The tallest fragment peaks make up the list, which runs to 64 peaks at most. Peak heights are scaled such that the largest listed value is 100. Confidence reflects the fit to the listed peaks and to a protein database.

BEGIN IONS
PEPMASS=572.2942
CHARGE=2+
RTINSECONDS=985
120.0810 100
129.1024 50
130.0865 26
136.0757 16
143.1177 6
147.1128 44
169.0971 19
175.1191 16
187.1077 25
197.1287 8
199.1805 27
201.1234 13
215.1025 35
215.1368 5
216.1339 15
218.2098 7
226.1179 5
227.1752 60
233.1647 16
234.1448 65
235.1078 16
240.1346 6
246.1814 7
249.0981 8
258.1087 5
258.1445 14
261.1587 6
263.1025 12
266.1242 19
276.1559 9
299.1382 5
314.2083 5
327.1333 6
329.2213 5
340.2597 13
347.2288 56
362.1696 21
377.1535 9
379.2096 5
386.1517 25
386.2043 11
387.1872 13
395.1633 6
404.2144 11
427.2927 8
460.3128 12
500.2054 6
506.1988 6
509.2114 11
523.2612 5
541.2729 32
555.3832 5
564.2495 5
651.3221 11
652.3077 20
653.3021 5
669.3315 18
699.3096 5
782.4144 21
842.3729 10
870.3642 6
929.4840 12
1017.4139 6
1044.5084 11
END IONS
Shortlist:
1) VDFLQHQEK 99%
Modified residues: none
Chemical formula: C51H78N14O16
Error: +1.6 ppm
Matched intensity: 53%
Source protein: RNA-binding protein 26 (Rbm26, Q6NZN0)
Location: 95-103
Protein's organism: Mus musculus
Residues the ladder does not order: none
Explained peaks: 120.0810 is immonium F; 129.1024 is y1-H2O; 147.1128 is y1; 215.1025 is b2; 541.2729 is y4; 130.0865 is y1-NH3; 187.1077 is a2; 782.4144 is y6; 362.1696 is b3; 652.3077 is y5-NH3; 266.1242 is int. QH; 669.3315 is y5; 233.1647 is int. FL-CO; 235.1078 is int. DF-CO; 258.1445 is y2-H2O; 387.1872 is y3-NH3; 929.4840 is y7; 263.1025 is int. DF; 404.2144 is y3; 386.2043 is y3-H2O; 651.3221 is y5-H2O; 1044.5084 is y8; 276.1559 is y2; 261.1587 is int. FL; 258.1087 is int. QE; 523.2612 is y4-H2O; 379.2096 is int. LQH

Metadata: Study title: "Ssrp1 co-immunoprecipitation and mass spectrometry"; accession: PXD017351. The sample material stems from Mus musculus. Conditions of this sample: strain: E14 embryonic stem cells; material: cells; treatment: bait: 3HA-Ssrp1; extract: anti-HA immunoprecipitation. Protease used: trypsin. Acquisition details: instrument Q Exactive, fragmentation HCD.